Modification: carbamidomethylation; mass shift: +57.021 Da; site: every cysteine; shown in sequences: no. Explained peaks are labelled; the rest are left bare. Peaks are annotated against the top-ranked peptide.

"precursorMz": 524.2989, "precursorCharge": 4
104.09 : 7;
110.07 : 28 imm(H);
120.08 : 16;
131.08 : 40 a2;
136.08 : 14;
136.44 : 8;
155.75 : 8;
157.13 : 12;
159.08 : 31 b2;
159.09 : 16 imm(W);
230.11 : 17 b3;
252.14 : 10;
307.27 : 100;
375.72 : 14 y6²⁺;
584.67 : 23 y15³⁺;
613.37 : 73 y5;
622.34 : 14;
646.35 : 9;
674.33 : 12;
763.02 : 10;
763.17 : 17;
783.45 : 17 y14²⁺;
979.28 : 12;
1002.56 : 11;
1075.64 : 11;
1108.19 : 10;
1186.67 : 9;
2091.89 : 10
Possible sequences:
1. SAALWALVRAAPHHPELVR - 90%
Calculated monoisotopic mass: 2093.1647 Da
Precursor error: +0.9 ppm
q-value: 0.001
Measured neutral mass: 2093.166 Da

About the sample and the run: The sample analysed here came from Ixodes ricinus. The sample: material: whole tick protein extract (pooled ticks). Digested with trypsin. Instrument and fragmentation method: Q Exactive HF, HCD.